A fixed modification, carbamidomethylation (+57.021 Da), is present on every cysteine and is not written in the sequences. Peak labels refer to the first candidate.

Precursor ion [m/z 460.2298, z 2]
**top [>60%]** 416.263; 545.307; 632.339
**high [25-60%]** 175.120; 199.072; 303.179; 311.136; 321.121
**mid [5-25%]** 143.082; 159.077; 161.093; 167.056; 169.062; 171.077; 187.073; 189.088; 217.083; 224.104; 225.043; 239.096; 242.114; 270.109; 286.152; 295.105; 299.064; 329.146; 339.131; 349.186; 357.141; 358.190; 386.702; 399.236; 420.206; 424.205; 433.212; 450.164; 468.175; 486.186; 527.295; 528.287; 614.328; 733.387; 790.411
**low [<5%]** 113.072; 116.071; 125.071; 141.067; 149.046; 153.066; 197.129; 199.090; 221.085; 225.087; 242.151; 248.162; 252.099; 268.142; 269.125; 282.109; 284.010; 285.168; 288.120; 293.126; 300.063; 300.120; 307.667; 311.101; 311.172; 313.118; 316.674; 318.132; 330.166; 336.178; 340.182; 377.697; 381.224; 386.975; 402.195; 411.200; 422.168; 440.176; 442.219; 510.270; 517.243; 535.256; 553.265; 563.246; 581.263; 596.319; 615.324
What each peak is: 175.120 y1 +R, 303.179 y2 +Q, 416.263 y3 +I, 545.307 y4 +E, 632.339 y5 +S, 316.674 y5^2, 733.387 y6 +T, 790.411 y7 +G, 187.073 b2 +EG, 288.120 b3 +T, 285.168 y2-18, 286.152 y2-17, 399.236 y3-17, 527.295 y4-18, 614.328 y5-18, 307.667 y5-18^2, 358.190 y6-18^2, 386.702 y7-18^2, 169.062 b2-18, 270.109 b3-18, 357.141 b4-18, 486.186 b5-18, 159.077 a2, 161.093 int TS-28, 171.077 int TS-18, 189.088 int TS, 199.072 int SE-18, 217.083 int SE, 242.151 int IQ, 300.120 int TSE-18, 318.132 int TSE, 330.166 int SEI
ID: EGTSEIQR
Est. probability: 99%
Mods: none
Formula: C36H62N12O16
Error: +4.8 ppm
Explained intensity: 65%
Bonds covered: 7 of 7
Protein: Short-chain specific acyl-CoA dehydrogenase, mitochondrial (ACADS, P16219)
Measured neutral mass: 918.445 Da

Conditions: The sample under study is from Homo sapiens. Fragmentation | HCD.